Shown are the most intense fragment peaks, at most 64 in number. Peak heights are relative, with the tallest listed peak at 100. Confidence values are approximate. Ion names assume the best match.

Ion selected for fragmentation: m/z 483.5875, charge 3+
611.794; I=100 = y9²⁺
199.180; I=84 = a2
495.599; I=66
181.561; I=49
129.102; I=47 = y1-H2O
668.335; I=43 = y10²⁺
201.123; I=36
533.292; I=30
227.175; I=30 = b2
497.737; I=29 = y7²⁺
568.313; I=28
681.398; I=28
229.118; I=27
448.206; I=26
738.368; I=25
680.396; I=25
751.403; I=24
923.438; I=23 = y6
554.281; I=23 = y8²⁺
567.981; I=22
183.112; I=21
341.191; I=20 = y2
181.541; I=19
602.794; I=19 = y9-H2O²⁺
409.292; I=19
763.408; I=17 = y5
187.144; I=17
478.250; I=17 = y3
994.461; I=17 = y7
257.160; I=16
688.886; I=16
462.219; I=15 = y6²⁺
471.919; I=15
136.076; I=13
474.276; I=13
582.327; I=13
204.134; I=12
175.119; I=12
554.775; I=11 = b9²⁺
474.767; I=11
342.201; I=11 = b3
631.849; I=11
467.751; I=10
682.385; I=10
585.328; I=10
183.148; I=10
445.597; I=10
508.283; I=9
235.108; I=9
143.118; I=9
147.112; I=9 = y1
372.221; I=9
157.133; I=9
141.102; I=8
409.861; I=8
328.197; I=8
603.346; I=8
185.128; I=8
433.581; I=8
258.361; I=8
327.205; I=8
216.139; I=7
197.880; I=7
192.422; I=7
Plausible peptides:
  ILDIAC[Carbamidomethyl]WVHH[Carbamidomethyl]K [0.70]
Neutral mass: 1447.741 Da

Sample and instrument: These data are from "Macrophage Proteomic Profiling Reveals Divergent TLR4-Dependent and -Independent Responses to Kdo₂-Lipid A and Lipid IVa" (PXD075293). Sample source (organism): Mus musculus. The protease used was trypsin. Acquisition details: instrument LTQ Orbitrap Elite, fragmentation HCD.